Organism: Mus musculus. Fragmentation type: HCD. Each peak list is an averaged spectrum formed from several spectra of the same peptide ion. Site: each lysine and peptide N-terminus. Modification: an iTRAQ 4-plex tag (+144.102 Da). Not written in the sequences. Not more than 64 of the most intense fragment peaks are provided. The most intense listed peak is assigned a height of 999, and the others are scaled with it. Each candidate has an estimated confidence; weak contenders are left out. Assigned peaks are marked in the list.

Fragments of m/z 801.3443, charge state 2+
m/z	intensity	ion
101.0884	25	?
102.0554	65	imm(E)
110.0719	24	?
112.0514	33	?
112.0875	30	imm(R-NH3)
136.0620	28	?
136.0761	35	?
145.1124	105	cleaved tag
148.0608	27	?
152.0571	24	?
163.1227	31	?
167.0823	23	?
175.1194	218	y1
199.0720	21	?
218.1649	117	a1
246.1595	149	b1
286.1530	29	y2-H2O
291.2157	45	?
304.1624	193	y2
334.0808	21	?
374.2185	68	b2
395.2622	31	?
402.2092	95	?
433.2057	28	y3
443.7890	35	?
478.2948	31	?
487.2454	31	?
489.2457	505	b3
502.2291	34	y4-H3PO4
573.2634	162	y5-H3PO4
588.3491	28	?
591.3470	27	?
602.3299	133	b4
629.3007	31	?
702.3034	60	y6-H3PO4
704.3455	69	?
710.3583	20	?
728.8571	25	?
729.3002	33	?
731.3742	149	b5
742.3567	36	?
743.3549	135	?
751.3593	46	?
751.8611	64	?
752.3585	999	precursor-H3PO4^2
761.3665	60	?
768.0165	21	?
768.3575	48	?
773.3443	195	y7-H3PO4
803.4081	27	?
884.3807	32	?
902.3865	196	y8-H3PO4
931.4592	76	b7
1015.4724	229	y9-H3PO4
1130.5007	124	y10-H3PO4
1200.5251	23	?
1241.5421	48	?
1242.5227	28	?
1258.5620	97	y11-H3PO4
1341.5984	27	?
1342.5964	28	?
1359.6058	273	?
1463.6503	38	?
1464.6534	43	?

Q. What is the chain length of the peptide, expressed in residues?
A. 12 residues.

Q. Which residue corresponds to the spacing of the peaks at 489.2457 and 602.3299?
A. For a gap of 113.0842, the match is leucine or isoleucine (L/I), with residue mass 113.0841.

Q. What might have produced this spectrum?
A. TQDIEAEAS(ph)EER
Reliability: very strong, 99%
Competing matches: -

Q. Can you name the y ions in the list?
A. y1, y2 and y3.

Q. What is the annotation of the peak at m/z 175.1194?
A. m/z 175.1194 is labelled y1, which refers to the last residue (R), charge 1+.

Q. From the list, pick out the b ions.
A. b1, b2, b3, b4, b5 and b7.